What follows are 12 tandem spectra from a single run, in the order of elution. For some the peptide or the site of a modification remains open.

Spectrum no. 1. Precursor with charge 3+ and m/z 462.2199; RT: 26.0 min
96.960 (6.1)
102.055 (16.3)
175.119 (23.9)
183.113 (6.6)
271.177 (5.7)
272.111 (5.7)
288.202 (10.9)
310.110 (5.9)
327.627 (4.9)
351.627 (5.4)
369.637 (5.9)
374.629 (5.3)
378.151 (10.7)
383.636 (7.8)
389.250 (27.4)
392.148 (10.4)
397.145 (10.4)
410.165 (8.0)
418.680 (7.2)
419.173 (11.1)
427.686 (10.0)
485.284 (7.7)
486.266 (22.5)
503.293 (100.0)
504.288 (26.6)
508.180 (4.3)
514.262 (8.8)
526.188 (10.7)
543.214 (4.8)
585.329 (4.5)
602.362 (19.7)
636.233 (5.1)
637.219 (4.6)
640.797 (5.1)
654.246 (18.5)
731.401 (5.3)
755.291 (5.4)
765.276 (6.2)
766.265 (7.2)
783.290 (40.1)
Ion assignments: {"y1 +R": 175.12, "y2 +L": 288.20, "y3 +T": 389.25, "y4 +N": 503.29, "y5 +V": 602.36, "y6 +E": 731.40, "b5": 654.25, "b5(2+)": 327.63, "b6 +E": 783.29, "b6(2+)": 392.15, "y2-NH3": 271.18, "y4-H2O": 485.28, "y4-NH3": 486.27, "y5-NH3": 585.33, "b3-H2O": 378.15, "b4-NH3": 508.18, "b5-H2O": 636.23, "b5-NH3": 637.22, "b6-H2O": 765.28, "b6-NH3": 766.27, "b6-NH3(2+)": 383.64, "a6": 755.29, "Imm-E": 102.06}
Possible peptides: {"[Carbamidomethyl]-SNHEEEVNTLR": 0.65, "SNH[Carbamidomethyl]EEEVNTLR": 0.10, "other": 0.25}

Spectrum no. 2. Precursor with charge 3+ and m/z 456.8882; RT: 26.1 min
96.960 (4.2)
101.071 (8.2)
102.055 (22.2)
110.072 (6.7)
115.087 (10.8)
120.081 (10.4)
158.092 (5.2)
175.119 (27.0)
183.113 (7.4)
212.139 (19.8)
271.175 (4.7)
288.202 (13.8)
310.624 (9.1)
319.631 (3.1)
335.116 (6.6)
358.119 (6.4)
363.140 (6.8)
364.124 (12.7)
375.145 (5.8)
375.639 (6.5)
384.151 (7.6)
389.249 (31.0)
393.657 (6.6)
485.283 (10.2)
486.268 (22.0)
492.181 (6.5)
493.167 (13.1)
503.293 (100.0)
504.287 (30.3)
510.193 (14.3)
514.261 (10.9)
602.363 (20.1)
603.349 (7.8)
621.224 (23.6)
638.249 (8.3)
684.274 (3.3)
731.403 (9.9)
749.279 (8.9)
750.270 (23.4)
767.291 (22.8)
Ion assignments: {"y1 +R": 175.12, "y2 +L": 288.20, "y3 +T": 389.25, "y4 +N": 503.29, "y5 +V": 602.36, "y6 +E": 731.40, "b4": 510.19, "b5 +Q": 638.25, "b5(2+)": 319.63, "b6 +E": 767.29, "b6(2+)": 384.15, "y1-NH3": 158.09, "y2-NH3": 271.18, "y4-H2O": 485.28, "y4-NH3": 486.27, "b3-H2O": 363.14, "b3-NH3": 364.12, "b4-H2O": 492.18, "b4-NH3": 493.17, "b5-NH3": 621.22, "b5-H2O(2+)": 310.62, "b6-H2O": 749.28, "b6-NH3": 750.27, "b6-H2O(2+)": 375.15, "b6-NH3(2+)": 375.64, "a1": 102.06, "Imm-Q": 101.07, "Imm-H": 110.07}
Possible peptides: {"[Acetyl]-SNHEQEVNTLR": 0.90}
Precursor mass error: -0.1 ppm

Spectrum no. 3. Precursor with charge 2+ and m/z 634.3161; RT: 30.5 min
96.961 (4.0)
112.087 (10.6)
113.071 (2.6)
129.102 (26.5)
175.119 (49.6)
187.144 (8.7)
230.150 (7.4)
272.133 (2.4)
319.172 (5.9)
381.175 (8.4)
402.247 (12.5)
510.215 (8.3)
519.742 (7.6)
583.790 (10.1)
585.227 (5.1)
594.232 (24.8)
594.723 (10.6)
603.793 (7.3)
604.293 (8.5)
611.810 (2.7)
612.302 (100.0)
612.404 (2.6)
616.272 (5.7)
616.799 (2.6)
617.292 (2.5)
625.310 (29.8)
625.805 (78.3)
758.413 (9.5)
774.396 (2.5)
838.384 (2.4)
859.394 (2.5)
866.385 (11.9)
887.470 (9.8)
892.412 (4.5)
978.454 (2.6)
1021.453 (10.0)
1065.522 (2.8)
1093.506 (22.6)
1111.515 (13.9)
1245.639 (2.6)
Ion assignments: {"y1 +R": 175.12, "y3 +LN": 402.25, "y6 +INE": 758.41, "y7 +E": 887.47, "y8(2+) +E[Cation:Na]": 519.74, "y9(2+) +K": 583.79, "b2 +TK": 230.15, "b3 +E[Cation:Na]": 381.18, "b4 +E": 510.22, "b7 +INE": 866.39, "b9 +LN": 1093.51, "y2-NH3": 272.13, "y8-NH3": 1021.45, "a9": 1065.52, "precursor-H2O(2+)": 625.31, "precursor-NH3(2+)": 625.81, "Imm-R-NH3": 112.09}
Possible peptides: {"TKEEINELNR plus a sodium ion in place of a proton (+21.982 Da), site not determined": 0.90}

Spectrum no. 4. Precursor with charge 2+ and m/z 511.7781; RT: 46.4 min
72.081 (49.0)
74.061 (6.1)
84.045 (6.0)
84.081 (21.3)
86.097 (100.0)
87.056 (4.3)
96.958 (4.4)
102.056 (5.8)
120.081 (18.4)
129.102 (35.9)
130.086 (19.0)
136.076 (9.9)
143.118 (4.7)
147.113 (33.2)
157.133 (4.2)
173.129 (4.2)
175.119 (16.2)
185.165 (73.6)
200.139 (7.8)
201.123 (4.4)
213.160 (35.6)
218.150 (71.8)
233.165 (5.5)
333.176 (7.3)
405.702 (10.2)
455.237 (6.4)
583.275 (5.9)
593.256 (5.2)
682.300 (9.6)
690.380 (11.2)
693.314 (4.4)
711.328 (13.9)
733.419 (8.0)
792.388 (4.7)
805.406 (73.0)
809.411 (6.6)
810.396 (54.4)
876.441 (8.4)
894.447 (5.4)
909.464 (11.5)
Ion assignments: {"y1 +K": 147.11, "y2 +A": 218.15, "y6": 711.33, "y7 +V": 810.40, "y7(2+)": 405.70, "y8 +V": 909.46, "y8(2+)": 455.24, "b2 +LV": 213.16, "b7": 805.41, "b8 +A": 876.44, "y1-H2O": 129.10, "y1-NH3": 130.09, "y2-H2O": 200.14, "y2-NH3": 201.12, "y6-H2O": 693.31, "y7-H2O": 792.39, "a2": 185.17, "Imm-V": 72.08, "Imm-E-H2O": 84.05, "Imm-K-NH3": 84.08, "Imm-L/I": 86.10, "Imm-N": 87.06, "Imm-E": 102.06}
Possible peptides: {"LVVEIDNAK with a sodium ion in place of a proton (+21.982 Da) (unlocalised)": 0.90}

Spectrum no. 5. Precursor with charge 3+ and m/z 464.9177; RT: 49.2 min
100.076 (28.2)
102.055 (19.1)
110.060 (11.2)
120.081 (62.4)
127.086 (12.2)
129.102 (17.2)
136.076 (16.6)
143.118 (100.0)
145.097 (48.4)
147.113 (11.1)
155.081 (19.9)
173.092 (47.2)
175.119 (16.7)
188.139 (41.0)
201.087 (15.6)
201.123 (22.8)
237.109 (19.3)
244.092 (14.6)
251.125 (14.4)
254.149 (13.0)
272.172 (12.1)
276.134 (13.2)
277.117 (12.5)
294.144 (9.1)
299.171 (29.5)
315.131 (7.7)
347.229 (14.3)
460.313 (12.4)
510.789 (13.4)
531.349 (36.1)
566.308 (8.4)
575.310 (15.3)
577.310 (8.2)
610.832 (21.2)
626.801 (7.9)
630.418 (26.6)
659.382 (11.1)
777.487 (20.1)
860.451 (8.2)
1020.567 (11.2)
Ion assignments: no ion series assigned
Possible peptides: no peptide assigned

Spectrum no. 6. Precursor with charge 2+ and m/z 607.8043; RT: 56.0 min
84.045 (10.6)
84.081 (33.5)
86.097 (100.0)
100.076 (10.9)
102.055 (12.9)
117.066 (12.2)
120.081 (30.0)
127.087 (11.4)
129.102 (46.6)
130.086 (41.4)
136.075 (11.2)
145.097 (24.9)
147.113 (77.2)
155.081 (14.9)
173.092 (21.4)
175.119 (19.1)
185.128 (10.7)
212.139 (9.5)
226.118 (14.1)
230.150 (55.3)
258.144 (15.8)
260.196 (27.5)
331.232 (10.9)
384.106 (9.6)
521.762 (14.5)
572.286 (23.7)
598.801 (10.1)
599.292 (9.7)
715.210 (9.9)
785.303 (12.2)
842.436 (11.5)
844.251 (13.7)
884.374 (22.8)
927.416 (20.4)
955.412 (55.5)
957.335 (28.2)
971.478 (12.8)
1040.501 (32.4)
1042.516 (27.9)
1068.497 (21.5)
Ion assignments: {"y1 +K": 147.11, "y2 +L": 260.20, "y3 +A": 331.23, "y7": 842.44, "y8 +E": 971.48, "y9 +A": 1042.52, "y9(2+)": 521.76, "b2 +TA": 173.09, "b7": 785.30, "b8 +V": 884.37, "b9 +A": 955.41, "b10 +L": 1068.50, "y1-H2O": 129.10, "y1-NH3": 130.09, "b2-H2O": 155.08, "b3-H2O": 226.12, "a2": 145.10, "a9": 927.42, "a10": 1040.50, "precursor-H2O(2+)": 598.80, "precursor-NH3(2+)": 599.29, "internal-AL": 185.13, "Imm-E-H2O": 84.05, "Imm-K-NH3": 84.08, "Imm-L/I": 86.10, "Imm-E": 102.06, "Imm-F": 120.08}
Possible peptides: {"TAAENEFVALK plus a sodium ion in place of a proton (+21.982 Da), site not determined": 0.90}

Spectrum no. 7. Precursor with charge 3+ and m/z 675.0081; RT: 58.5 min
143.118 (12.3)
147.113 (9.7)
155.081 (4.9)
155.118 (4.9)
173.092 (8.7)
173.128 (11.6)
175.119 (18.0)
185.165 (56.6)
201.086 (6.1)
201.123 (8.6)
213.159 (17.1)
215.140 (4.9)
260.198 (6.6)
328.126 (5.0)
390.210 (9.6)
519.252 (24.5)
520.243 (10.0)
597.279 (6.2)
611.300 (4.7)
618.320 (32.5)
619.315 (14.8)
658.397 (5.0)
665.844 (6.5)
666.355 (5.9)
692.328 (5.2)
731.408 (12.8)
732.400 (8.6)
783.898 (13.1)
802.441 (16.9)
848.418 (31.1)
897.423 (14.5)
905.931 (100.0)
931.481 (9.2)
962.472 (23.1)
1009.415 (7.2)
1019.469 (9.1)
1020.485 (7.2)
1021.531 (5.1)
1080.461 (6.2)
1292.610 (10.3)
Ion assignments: {"y1 +R": 175.12, "y3 +TN": 390.21, "y4 +E": 519.25, "y5 +V": 618.32, "y6 +L": 731.41, "y7 +A": 802.44, "y8 +E": 931.48, "y13(2+)": 783.90, "y14(2+) +E": 848.42, "y15(2+) +N[Deamidated]": 905.93, "y16(2+) +L": 962.47, "b2 +VL": 213.16, "b11": 1292.61, "y15-NH3(2+)": 897.42, "a2": 185.17, "internal-EA-CO": 173.09, "internal-EA": 201.09}
Possible peptides: {"VLN[Deamidated]ETRSQYEALVETNR": 0.99}
Precursor mass error: +0.3 ppm

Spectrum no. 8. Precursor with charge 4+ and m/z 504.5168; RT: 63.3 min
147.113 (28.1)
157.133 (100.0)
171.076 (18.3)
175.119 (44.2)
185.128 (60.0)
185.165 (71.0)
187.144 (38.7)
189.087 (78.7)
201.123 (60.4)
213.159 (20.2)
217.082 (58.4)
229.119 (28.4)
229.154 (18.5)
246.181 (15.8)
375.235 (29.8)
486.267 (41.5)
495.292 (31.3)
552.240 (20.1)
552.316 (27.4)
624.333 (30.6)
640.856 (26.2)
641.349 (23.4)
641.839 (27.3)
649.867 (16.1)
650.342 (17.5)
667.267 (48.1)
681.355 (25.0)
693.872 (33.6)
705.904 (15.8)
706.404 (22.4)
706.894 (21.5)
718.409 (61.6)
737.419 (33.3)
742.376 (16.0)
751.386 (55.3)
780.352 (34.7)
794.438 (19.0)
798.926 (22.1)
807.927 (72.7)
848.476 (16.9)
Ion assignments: {"y1 +K": 147.11, "y4 +GYK": 495.29, "y5 +E": 624.33, "y6 +L": 737.42, "y11(2+)": 693.87, "y12(2+) +D": 751.39, "y13(2+) +L": 807.93, "b2 +LA": 185.13, "y12-H2O(2+)": 742.38, "y13-H2O(2+)": 798.93, "a2": 157.13, "internal-ELDH[Carbamidomethyl]": 552.24}
Possible peptides: {"LASELDH[Carbamidomethyl]VQEVLEGYKK": 0.35, "LASELDHVQEVLEGYK[Carbamidomethyl]K": 0.20, "LASELDHVQE[Carbamidomethyl]VLEGYKK": 0.05, "LASELDHVQEVLE[Carbamidomethyl]GYKK": 0.05, "other": 0.35}

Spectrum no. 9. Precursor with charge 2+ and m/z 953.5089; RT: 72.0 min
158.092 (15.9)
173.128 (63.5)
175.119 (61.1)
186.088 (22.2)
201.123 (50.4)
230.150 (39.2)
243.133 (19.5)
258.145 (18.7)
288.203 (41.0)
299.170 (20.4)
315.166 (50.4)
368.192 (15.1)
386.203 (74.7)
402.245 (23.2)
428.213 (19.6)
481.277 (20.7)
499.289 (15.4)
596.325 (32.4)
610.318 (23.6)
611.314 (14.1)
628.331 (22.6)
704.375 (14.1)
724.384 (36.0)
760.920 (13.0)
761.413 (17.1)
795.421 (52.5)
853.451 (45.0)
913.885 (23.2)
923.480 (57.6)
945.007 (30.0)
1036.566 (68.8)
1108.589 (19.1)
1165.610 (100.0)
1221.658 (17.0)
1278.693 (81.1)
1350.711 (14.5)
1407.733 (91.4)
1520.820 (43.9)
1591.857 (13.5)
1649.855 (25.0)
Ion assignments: {"y1 +R": 175.12, "y2 +L": 288.20, "y3 +N": 402.25, "y4 +H[Carbamidomethyl]": 596.33, "y5 +Q": 724.38, "y6 +A": 795.42, "y7 +Q": 923.48, "y8 +L": 1036.57, "y9 +E": 1165.61, "y10 +I": 1278.69, "y11 +E": 1407.73, "y11(2+)": 704.38, "y12 +L": 1520.82, "y12(2+)": 760.92, "y13 +A": 1591.86, "y14(2+) +N": 853.45, "b2 +TV": 201.12, "b3 +N": 315.17, "b4 +A": 386.20, "b5 +L": 499.29, "b6 +E": 628.33, "y1-NH3": 158.09, "b4-H2O": 368.19, "b5-H2O": 481.28, "b6-H2O": 610.32, "a2": 173.13, "internal-NA": 186.09, "internal-LE": 243.13, "internal-NAL": 299.17, "internal-NALE": 428.21}
Possible peptides: {"TVNALEIELQAQH[Carbamidomethyl]NLR": 0.75, "other": 0.25}

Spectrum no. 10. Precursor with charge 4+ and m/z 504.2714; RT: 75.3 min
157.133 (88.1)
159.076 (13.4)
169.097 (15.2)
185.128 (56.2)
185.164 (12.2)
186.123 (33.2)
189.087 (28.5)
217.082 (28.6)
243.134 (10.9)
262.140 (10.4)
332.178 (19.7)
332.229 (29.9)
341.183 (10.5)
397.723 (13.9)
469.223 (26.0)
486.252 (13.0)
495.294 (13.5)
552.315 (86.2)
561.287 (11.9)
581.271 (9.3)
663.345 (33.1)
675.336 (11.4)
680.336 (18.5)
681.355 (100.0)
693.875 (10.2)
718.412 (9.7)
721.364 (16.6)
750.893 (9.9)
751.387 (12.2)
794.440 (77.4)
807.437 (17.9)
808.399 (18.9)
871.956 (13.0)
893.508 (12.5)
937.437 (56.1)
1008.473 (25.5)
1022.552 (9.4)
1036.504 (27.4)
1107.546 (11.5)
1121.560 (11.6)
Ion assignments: {"y2 +K[Carbamidomethyl]K": 332.23, "y3 +Y": 495.29, "y4 +G": 552.32, "y5 +E": 681.36, "y5(2+)": 341.18, "y6 +L": 794.44, "y6(2+)": 397.72, "y7 +V": 893.51, "y8 +E": 1022.55, "y11(2+) +HVQ": 693.88, "y12(2+) +N": 750.89, "y13(2+) +L": 807.44, "y14(2+) +E": 871.96, "b2 +LA": 185.13, "b10": 1121.56, "b10(2+)": 561.29, "y5-H2O": 663.35, "y5-H2O(2+)": 332.18, "b14-H2O(2+)": 751.39, "a2": 157.13, "internal-AS": 159.08, "internal-SE-CO": 189.09, "internal-SE": 217.08, "internal-EL": 243.13}
Possible peptides: {"LASELNHVQEVLEGYK[Carbamidomethyl]K": 0.65, "LASELNHVQEVLEGYKK[Carbamidomethyl]": 0.10, "other": 0.25}

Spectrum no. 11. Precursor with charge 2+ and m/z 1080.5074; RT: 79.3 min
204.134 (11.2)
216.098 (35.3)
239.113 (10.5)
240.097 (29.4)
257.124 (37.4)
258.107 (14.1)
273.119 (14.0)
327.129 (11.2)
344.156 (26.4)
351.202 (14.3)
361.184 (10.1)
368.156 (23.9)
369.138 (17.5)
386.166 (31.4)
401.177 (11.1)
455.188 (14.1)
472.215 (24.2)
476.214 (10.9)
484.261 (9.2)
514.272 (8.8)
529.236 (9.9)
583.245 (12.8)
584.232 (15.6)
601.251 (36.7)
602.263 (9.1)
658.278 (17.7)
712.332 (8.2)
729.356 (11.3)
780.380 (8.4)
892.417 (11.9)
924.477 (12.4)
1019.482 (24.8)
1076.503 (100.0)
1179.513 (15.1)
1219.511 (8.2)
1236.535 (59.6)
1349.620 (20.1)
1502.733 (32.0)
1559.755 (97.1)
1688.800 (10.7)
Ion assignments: no ion series assigned
Possible peptides: not identified

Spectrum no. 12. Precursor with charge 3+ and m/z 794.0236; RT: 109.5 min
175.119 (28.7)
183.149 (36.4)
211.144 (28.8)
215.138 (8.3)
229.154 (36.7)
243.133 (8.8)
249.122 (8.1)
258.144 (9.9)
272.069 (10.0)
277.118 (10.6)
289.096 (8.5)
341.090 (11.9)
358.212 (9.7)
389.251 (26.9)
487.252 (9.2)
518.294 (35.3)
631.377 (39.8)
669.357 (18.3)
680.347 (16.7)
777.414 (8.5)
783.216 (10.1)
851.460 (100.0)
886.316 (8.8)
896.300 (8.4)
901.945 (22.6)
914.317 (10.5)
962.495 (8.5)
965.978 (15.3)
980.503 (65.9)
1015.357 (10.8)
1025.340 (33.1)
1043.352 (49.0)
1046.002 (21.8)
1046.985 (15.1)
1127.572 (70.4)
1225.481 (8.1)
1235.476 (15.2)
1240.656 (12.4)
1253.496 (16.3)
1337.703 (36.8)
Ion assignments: {"y1 +R": 175.12, "y3 +TL": 389.25, "y4 +E": 518.29, "y5 +I": 631.38, "y7 +GY": 851.46, "y8 +E": 980.50, "y9 +F": 1127.57, "y10 +L": 1240.66, "y11 +P": 1337.70, "y11(2+)": 669.36, "y15(2+)": 901.95, "y16(2+) +Q": 965.98, "y17(2+) +C[Carbamidomethyl]": 1046.00, "b8": 1043.35, "b10 +PL": 1253.50, "y6-NH3": 777.41, "y8-H2O": 962.50, "b2-H2O": 272.07, "b8-H2O": 1025.34, "b10-H2O": 1235.48, "a8": 1015.36, "internal-PL-CO": 183.15, "internal-PL": 211.14, "internal-TL": 215.14, "internal-IE": 243.13, "internal-FE-CO": 249.12, "internal-FE": 277.12, "internal-C[Carbamidomethyl]Q": 289.10, "internal-PLF": 358.21, "internal-PLFE": 487.25}
Possible peptides: {"EC[Carbamidomethyl]C[Carbamidomethyl]QSNLEPLFEGYIETLR, carrying a sodium ion in place of a proton (+21.982 Da) at an undetermined site": 0.90}

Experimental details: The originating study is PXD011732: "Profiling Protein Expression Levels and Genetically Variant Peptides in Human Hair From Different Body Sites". organism=Homo sapiens. The sample was digested using trypsin. The instrument was Q Exactive, and the fragmentation method was HCD.